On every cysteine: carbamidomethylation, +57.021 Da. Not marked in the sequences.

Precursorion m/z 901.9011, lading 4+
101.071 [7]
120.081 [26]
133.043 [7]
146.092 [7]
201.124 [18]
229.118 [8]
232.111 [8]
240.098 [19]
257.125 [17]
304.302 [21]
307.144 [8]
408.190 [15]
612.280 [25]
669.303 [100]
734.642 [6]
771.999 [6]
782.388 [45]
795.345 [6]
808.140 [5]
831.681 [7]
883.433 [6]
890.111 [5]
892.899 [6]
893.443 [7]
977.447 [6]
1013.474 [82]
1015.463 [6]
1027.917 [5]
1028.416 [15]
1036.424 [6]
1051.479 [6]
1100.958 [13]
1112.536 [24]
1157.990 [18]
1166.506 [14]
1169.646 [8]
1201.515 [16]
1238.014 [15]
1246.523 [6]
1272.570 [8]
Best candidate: [+42.0106]-TCKDLDECQTKQHNCQFLCVNTLGGFTCK
Match probability: 60%
Precursor neutral mass: 3603.575 Da
Matched peaks:
101.071: immonium Q
120.081: immonium F
133.043: immonium C(cam)
307.144: y2
408.190: y3
612.280: y5
669.303: y6
782.388: y7
883.433: y8
1036.424: b16-NH3++

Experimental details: Sample source (organism): Homo sapiens. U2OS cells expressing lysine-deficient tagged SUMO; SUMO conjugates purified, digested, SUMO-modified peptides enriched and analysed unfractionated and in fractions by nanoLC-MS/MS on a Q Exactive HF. The sample: strain: U2OS; material: cells; method: Q Exactive HF; fraction: F4. Digestion enzyme: trypsin. The data were collected using HCD fragmentation.